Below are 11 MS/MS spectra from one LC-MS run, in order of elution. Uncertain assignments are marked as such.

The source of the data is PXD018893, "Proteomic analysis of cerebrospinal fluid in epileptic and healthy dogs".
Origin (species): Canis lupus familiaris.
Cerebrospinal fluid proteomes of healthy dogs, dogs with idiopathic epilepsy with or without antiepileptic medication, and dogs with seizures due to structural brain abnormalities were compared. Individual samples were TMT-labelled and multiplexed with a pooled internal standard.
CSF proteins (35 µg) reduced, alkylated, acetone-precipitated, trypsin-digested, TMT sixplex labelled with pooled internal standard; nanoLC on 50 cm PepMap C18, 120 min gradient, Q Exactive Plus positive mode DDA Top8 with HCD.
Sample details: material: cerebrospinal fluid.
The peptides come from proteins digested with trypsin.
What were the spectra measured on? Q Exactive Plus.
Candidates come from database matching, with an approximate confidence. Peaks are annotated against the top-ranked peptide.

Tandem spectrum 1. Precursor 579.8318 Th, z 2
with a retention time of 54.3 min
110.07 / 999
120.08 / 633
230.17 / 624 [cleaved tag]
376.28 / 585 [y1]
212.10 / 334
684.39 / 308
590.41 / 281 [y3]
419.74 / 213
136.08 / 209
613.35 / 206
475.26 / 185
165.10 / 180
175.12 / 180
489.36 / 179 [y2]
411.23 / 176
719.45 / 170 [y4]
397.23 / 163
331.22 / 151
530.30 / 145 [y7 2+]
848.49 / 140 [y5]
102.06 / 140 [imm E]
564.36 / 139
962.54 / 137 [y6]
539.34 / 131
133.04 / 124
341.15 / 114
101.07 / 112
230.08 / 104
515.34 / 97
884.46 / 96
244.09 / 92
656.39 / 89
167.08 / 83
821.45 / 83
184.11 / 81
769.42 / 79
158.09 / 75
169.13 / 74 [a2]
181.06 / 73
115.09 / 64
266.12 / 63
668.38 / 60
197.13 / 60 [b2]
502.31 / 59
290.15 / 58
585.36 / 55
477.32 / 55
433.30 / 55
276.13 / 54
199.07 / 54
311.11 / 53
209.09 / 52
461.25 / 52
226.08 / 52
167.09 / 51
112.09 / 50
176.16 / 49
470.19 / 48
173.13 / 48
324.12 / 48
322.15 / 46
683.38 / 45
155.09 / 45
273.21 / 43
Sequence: VPNEETLK[TMT6plex]
Conf.: firm

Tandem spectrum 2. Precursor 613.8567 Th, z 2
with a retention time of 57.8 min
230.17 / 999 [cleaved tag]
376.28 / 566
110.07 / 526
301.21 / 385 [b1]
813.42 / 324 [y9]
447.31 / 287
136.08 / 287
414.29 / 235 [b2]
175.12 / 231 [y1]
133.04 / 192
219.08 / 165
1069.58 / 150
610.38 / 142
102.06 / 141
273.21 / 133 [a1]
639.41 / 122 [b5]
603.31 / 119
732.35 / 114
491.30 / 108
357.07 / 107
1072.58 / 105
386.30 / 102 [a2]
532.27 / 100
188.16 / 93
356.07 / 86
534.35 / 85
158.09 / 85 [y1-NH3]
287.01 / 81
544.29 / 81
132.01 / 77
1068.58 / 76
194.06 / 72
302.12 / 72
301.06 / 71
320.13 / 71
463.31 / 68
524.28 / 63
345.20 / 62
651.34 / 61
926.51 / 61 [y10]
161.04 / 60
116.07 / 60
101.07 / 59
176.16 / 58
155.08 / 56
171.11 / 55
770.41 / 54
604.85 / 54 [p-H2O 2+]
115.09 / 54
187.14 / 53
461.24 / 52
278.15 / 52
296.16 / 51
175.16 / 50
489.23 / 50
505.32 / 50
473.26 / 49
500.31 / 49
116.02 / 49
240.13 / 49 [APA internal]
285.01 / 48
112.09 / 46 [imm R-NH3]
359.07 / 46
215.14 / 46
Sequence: [TMT6plex]-ALPGAPAASSR
Conf.: fair

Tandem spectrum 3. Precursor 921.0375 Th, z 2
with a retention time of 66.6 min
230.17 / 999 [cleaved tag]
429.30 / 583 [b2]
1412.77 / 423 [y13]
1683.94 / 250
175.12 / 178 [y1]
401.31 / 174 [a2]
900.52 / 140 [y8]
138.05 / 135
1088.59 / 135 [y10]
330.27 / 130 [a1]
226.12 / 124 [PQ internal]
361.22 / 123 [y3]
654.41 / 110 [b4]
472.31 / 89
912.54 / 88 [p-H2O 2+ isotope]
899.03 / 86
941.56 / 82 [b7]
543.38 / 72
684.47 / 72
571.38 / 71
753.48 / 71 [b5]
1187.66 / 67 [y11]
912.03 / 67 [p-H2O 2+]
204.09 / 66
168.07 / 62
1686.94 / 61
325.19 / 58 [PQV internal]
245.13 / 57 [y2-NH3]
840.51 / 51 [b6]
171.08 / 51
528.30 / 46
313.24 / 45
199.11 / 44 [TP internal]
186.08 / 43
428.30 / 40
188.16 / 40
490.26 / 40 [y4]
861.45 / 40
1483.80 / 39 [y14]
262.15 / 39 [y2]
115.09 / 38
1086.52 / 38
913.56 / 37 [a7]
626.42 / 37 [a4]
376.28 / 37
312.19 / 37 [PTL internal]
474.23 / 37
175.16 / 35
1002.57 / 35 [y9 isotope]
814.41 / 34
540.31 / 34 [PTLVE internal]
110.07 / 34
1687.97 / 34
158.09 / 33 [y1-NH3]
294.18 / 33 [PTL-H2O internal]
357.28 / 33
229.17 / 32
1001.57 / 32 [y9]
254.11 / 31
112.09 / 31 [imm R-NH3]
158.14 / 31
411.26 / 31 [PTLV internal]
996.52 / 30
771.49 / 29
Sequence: K[TMT6plex]APQVSTPTLVEVSR
Conf.: tentative
Competing matches: [TMT6plex]-KAPQVSTPTLVEVSR, tentative
Localization is not certain.

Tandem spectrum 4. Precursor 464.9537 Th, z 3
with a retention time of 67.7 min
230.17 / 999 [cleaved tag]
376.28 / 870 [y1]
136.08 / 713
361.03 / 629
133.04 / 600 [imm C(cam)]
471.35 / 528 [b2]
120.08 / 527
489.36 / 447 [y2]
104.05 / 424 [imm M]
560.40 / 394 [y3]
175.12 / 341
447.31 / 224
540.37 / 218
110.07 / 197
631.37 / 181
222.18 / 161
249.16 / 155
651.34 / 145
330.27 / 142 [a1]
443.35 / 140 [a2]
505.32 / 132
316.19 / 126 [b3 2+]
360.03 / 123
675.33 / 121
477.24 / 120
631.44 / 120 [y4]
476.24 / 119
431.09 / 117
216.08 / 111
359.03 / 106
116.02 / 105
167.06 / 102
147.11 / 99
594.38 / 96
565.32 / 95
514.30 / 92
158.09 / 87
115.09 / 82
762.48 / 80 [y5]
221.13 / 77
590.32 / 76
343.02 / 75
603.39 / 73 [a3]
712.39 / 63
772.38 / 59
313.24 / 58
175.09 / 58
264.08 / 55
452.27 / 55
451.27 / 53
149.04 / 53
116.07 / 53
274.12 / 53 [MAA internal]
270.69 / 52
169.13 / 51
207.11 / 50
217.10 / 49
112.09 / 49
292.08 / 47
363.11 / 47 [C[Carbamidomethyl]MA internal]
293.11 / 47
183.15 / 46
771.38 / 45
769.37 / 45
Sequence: K[TMT6plex]LC[Carbamidomethyl]MAALK[TMT6plex]
Conf.: good

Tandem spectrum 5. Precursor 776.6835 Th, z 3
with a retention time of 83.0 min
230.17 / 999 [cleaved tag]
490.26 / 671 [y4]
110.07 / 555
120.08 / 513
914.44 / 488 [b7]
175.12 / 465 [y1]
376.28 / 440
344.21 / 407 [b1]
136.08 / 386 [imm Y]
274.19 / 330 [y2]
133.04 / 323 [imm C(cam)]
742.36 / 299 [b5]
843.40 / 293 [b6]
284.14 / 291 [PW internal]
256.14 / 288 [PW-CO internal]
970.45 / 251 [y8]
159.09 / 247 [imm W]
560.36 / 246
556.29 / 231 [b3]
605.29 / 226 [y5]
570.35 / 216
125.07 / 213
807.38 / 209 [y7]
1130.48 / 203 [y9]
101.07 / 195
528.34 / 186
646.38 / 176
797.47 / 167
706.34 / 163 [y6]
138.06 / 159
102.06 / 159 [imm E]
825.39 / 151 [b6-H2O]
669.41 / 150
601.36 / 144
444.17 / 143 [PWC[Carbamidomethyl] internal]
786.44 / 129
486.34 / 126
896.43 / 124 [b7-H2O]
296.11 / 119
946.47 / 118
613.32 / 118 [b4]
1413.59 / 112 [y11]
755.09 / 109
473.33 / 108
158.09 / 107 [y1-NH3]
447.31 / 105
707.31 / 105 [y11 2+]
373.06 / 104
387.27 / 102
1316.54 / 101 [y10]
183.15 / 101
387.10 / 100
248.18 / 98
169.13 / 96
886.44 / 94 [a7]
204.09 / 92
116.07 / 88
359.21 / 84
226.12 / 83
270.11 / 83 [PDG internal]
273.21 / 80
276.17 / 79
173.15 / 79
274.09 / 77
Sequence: [TMT6plex]-NPDGETAPWC[Carbamidomethyl]YTTN[Deamidated]SEVR picked at isotope +1
Conf.: good

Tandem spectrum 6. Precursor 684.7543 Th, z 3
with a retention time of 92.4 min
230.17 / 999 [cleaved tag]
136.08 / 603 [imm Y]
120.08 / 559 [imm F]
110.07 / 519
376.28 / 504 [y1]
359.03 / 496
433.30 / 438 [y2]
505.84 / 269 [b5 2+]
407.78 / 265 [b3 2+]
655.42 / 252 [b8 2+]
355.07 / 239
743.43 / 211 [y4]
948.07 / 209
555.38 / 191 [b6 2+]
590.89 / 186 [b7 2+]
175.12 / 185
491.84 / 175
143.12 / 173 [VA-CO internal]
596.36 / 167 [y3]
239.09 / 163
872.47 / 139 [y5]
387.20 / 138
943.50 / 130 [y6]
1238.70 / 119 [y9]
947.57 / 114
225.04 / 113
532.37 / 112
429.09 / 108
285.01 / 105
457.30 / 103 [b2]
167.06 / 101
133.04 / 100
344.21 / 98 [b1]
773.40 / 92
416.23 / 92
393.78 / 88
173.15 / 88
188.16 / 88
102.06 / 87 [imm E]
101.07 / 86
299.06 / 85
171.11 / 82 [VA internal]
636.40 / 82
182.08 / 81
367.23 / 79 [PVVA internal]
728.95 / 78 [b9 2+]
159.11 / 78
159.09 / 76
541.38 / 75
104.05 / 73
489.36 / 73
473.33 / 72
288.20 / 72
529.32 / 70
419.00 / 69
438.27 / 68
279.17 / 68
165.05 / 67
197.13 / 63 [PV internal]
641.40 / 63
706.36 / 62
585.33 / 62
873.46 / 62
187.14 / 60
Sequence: [TMT6plex]-NLK[TMT6plex]PVVAEFYGK[TMT6plex]
Conf.: firm

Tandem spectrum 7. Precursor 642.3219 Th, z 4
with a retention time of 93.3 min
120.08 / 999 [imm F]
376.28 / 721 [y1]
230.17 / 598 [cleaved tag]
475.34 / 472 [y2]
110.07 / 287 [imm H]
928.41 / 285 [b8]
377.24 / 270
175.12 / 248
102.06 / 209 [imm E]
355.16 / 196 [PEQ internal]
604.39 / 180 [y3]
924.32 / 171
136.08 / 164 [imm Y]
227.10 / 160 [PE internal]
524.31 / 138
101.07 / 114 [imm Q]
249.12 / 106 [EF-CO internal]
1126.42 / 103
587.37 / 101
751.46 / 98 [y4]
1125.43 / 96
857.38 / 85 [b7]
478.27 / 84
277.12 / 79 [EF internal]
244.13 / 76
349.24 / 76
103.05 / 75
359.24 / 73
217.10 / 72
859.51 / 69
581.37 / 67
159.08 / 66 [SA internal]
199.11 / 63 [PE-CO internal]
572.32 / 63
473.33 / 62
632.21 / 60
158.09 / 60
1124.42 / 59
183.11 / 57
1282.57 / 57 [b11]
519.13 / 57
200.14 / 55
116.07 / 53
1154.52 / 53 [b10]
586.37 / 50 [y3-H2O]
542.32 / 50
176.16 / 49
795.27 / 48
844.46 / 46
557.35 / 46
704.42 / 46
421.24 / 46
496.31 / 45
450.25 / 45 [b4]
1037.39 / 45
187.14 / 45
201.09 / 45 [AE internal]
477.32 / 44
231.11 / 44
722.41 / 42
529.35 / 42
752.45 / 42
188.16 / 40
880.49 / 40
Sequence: IQAHYEDAPEQVFSAEFEVK[TMT6plex]
Conf.: firm

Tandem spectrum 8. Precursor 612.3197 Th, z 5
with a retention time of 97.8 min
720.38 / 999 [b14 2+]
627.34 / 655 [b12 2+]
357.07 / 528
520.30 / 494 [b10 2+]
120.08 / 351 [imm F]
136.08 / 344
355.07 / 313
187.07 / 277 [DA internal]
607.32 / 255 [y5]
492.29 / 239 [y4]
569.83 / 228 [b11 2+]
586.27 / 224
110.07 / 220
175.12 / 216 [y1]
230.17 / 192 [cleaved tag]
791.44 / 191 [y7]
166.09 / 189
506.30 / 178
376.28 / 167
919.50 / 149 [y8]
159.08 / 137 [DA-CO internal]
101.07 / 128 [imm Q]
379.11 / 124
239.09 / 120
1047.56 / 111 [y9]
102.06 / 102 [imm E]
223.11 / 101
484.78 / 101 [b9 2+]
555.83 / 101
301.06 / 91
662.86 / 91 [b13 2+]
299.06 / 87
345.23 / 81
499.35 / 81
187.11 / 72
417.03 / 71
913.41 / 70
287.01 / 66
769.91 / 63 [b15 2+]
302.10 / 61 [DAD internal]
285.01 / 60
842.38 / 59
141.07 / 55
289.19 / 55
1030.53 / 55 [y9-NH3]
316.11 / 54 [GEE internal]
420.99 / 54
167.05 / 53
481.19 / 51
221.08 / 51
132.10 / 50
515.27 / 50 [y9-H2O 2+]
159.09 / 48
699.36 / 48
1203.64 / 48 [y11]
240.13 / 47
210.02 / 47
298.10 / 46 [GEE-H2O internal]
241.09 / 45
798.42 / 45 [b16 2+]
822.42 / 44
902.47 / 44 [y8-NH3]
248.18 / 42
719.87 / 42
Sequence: [TMT6plex]-GSRPGAVGGAVDADVGEEGVQQALDFAVR picked at isotope +1
Conf.: firm

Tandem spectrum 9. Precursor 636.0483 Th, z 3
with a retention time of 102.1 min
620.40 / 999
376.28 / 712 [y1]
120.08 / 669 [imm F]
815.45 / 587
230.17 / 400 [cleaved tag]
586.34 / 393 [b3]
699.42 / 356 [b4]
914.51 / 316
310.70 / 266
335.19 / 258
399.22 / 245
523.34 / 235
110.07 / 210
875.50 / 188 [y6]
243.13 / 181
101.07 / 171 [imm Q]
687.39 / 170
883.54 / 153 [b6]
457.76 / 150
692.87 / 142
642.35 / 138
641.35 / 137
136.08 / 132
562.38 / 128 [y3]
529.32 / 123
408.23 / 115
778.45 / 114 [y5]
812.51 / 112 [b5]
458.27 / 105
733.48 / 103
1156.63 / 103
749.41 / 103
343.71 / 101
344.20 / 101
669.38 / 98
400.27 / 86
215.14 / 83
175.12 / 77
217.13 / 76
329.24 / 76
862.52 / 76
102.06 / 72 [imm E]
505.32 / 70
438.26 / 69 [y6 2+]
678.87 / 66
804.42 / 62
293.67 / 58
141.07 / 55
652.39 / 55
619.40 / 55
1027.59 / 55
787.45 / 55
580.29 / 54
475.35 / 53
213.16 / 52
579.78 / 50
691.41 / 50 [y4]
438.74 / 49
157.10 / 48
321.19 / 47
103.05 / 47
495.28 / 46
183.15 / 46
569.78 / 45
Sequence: [TMT6plex]-DIQLIAFPSESVK[TMT6plex] picked at isotope +1
Conf.: good

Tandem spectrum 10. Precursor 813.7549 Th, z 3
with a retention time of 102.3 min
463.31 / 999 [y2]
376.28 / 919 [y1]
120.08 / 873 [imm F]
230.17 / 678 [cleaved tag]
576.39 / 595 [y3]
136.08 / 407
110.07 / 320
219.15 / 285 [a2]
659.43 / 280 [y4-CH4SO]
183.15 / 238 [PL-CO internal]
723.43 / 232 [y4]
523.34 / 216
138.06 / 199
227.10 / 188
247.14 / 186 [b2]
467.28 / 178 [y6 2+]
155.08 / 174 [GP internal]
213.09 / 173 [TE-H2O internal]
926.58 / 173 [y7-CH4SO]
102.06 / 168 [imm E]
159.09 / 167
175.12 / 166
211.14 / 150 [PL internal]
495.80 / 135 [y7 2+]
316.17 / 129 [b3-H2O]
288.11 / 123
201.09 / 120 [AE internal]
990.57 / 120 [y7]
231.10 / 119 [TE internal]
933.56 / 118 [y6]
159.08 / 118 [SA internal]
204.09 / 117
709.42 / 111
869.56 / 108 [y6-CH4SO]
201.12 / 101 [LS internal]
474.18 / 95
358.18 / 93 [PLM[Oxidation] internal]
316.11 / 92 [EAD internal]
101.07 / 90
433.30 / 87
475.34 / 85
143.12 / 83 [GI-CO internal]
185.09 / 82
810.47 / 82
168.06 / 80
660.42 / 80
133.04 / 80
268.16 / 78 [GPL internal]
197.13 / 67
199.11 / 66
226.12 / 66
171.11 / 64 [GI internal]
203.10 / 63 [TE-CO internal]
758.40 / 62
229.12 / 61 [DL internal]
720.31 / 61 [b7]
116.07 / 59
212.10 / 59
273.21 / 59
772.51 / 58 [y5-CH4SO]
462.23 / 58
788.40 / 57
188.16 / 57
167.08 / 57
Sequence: VFSAEADLSGITEEGPLM[Oxidation]LSK[TMT6plex]
Conf.: good

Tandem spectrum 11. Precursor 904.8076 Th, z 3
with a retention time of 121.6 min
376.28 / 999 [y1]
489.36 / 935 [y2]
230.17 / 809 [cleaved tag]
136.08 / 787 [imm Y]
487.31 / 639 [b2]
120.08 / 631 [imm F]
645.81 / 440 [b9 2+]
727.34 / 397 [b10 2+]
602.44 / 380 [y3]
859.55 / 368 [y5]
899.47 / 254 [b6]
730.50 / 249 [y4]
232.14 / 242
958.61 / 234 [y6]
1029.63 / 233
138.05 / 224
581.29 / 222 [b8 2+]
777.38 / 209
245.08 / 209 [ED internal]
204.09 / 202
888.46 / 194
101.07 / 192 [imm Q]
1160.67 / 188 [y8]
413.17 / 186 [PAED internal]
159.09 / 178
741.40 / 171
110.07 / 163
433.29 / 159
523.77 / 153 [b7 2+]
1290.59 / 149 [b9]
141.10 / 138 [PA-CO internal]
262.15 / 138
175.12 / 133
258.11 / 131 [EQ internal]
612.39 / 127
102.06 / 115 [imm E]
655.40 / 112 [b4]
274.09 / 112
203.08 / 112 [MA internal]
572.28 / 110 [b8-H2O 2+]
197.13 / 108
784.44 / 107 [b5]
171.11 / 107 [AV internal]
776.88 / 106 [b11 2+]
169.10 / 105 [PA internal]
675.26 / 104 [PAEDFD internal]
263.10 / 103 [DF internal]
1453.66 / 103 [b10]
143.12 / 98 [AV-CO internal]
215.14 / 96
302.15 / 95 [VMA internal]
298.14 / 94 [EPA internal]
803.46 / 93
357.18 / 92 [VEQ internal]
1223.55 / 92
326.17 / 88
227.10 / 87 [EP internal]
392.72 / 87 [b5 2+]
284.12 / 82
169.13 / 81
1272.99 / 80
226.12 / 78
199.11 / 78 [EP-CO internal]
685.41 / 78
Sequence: K[TMT6plex]EPAEDFDEYVMAVEQIIK[TMT6plex]
Conf.: good
Competing matches: [TMT6plex]-KEPAEDFDEYVMAVEQIIK[TMT6plex], speculative
Localization is not certain.